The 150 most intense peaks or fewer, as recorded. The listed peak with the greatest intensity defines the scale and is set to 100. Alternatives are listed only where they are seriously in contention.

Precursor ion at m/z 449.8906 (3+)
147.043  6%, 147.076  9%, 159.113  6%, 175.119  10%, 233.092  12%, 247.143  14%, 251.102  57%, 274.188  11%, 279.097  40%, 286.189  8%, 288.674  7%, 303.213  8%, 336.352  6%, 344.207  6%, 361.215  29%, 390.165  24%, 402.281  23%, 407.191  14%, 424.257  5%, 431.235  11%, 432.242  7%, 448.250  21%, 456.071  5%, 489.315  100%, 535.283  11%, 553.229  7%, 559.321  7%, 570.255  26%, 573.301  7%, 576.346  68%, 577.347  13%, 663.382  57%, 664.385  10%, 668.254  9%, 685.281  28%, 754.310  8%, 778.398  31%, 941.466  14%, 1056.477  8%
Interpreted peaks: 303.21 -> y2 | 402.28 -> y3 | 489.32 -> y4 | 576.35 -> y5 | 288.67 -> y5++ | 663.38 -> y6 | 778.40 -> y7 | 941.47 -> y8 | 407.19 -> b3 | 570.26 -> b4 | 685.28 -> b5 | 286.19 -> y2-NH3 | 559.32 -> y5-NH3 | 390.17 -> b3-NH3 | 553.23 -> b4-NH3 | 668.25 -> b5-NH3 | 754.31 -> b6-H2O | 251.10 -> int(YD-CO) | 279.10 -> int(YD) | 577.35 -> y5 isotope | 664.39 -> y6 isotope
Proposed peptide: KYDYDSSSVRK - 99%
Formula: C58H90N16O21; Calculated monoisotopic mass: 1346.6466 Da; Precursor error: +2.5 ppm; Explained intensity: 75%; Source protein: Protein Niban 2 (NIBAN2, Q96TA1); Position in protein: 479-489; Taxon: Homo sapiens; Measured neutral mass: 1346.650 Da; Order not shown by the fragments: K1-D3, R10-K11

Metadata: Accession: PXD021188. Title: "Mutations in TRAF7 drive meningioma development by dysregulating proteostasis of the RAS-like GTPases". Sampled organism(s): Homo sapiens. Conditions of this sample: material: primary meningeal cells; extract: tryptic digest, total proteome. Proteolysis: trypsin. What were the spectra measured on? Q Exactive HF.